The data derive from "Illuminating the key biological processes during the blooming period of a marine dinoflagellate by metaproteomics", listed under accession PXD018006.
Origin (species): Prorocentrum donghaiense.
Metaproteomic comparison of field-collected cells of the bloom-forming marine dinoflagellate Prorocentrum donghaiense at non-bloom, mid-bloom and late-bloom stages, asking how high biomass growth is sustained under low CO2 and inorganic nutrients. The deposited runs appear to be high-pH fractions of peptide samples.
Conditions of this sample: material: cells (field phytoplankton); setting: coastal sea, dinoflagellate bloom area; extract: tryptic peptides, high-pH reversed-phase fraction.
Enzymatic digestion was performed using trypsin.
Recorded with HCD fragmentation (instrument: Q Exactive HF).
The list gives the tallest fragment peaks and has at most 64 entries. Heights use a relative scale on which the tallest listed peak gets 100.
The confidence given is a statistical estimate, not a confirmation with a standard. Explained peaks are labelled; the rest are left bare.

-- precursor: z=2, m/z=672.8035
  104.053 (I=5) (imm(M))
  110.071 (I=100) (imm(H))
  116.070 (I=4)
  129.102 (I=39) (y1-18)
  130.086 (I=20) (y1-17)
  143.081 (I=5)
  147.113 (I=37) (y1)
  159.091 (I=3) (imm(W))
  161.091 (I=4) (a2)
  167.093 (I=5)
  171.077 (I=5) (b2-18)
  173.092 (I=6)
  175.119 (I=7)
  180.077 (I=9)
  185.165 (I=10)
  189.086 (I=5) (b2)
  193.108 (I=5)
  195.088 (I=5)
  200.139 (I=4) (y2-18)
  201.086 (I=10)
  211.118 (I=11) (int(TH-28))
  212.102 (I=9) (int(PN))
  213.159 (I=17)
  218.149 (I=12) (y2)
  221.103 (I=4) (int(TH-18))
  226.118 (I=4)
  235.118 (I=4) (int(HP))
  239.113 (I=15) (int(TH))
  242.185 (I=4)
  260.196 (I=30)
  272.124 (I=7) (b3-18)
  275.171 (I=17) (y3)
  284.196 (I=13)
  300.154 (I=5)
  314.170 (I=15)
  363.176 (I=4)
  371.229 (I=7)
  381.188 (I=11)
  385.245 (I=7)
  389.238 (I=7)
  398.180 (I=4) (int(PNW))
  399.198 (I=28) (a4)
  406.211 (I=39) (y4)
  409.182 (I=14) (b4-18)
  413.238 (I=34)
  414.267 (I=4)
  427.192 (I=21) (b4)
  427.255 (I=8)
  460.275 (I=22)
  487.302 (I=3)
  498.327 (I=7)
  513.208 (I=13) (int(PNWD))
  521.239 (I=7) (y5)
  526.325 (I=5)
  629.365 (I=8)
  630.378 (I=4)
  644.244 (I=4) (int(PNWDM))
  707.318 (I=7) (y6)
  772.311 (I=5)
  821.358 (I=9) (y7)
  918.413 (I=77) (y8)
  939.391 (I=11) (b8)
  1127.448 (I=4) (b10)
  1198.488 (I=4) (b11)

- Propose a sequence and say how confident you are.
  STTHPNWDMGAK
Assignment confidence: 99%
Also possible: n/a

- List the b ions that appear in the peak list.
  b2, b4, b8, b10 and b11.

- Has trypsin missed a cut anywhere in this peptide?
  The peptide contains none.